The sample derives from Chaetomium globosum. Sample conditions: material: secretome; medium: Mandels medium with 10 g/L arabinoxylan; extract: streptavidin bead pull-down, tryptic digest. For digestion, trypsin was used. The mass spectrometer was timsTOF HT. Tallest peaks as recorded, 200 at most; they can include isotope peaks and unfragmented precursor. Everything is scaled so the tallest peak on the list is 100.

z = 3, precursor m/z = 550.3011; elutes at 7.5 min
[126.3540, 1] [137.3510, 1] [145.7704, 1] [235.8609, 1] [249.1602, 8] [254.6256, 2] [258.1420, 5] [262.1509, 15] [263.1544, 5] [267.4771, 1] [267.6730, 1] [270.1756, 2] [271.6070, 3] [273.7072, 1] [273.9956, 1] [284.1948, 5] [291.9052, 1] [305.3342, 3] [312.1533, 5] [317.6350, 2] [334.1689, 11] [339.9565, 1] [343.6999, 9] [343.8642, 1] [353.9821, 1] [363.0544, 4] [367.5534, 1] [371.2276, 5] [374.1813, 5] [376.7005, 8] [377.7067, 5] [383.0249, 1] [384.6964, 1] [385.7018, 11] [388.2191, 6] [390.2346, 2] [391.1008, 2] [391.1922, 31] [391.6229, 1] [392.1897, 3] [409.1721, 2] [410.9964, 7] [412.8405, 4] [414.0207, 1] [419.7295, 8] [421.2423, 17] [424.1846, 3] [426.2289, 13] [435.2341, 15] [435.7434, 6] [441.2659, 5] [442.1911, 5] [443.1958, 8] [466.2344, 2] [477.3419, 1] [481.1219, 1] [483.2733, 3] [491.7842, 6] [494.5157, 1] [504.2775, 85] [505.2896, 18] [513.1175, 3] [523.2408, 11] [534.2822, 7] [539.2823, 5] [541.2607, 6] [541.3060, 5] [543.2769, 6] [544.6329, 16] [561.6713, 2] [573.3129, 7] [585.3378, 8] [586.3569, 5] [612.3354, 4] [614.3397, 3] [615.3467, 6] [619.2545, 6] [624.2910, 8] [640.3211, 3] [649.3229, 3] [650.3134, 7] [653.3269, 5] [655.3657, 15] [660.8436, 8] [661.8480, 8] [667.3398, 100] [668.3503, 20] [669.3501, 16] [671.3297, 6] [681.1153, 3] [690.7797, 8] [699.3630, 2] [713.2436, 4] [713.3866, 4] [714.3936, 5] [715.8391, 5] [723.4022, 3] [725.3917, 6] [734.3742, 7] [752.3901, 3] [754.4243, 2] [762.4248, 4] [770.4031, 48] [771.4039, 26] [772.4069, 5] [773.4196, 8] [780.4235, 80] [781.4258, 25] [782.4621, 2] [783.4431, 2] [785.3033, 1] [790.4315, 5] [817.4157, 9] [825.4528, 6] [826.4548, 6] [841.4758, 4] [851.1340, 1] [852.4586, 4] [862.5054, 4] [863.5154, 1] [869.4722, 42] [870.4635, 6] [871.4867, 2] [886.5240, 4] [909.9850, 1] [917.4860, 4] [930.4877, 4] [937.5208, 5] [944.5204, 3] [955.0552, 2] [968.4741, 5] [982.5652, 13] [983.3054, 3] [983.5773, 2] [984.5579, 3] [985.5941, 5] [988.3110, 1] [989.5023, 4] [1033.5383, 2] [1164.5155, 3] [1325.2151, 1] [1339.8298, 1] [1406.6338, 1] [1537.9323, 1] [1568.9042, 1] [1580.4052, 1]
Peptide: TKVPDATGVLYLESR
Probability correct: 0.99
Chemical formula: C73H121N19O24
Monoisotopic mass: 1647.8832 Da
Intensity explained: 51%
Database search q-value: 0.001
From protein: Xaa-Pro aminopeptidase (CHGG_03600, Q2H854)
Taxon: Chaetomium globosum
Explained peaks:
- 667.34: y5
- 504.28: y4
- 780.42: y6
- 770.40: b8
- 869.47: b9
- 391.19: y3
- 771.40: b8 M+1
- 781.43: y6 M+1
- 262.15: y2
- 982.57: b10
- 385.70: b8++
- 660.84: y12++
- 376.70: b8-H2O++
- 650.31: y5-NH3
- 573.31: b11++
- 491.78: b10++
- 541.26: internal PDATGV
- 312.15: internal VPD
- 442.19: internal PDATG
- 772.41: b8 M+2
- 371.23: internal TGVL
- 263.15: y2 M+1
- 612.34: b6
- 841.48: a9
- 713.39: b7
- 752.39: b8-H2O
- 483.27: b10-NH3++
- 983.58: b10 M+1